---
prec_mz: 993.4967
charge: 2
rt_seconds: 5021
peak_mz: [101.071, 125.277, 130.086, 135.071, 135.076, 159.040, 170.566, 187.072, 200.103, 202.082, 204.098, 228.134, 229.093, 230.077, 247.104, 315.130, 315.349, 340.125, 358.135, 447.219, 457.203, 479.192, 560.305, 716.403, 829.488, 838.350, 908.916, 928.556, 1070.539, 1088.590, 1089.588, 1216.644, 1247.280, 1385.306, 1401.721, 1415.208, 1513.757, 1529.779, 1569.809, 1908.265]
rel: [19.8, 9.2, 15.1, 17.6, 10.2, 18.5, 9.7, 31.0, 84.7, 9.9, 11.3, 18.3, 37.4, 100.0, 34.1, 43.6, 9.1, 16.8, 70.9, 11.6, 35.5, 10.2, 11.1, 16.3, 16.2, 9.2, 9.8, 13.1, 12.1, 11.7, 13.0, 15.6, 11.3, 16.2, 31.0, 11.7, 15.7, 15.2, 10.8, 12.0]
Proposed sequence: (+43.01)-DAQVQNAQC(+57.02)VLRIDNAK
Certainty: probable, 90%
Modified residues: carbamylation on the N-terminus and carbamidomethylation on C9; Chemical formula: C80H136N28O29S; Precursor error: +2.0 ppm; Explained intensity: 62%; Bond coverage: 12 of 16; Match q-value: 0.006; Protein: Keratin, type I cytoskeletal 20 (Krt20, Q9D312); Neutral mass: 1984.979 Da; Order not fixed by the main ion series: N6-A7, D14-K17
Peak labels:
* 447.219 = y4
* 560.305 = y5 +I
* 716.403 = y6 +R
* 829.488 = y7 +L
* 928.556 = y8 +V
* 1088.590 = y9 +C(+57.02)
* 1216.644 = y10 +Q
* 1401.721 = y12 +NA
* 1529.779 = y13 +Q
* 159.040 = b1 +(+43.01)-D
* 230.077 = b2 +A
* 358.135 = b3 +Q
* 457.203 = b4 +V
* 130.086 = y1-NH3
* 340.125 = b3-H2O
* 202.082 = a2
* 200.103 = int AQ
* 228.134 = int QV
* 101.071 = immonium Q
* 1089.588 = y9 M+1

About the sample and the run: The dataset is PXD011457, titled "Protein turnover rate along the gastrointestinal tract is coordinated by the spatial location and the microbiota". The biological material was derived from Mus musculus. Conditions of this sample: fraction: SAX fraction pH 11. Protein digestion was performed with trypsin. The experiment used HCD for fragmentation.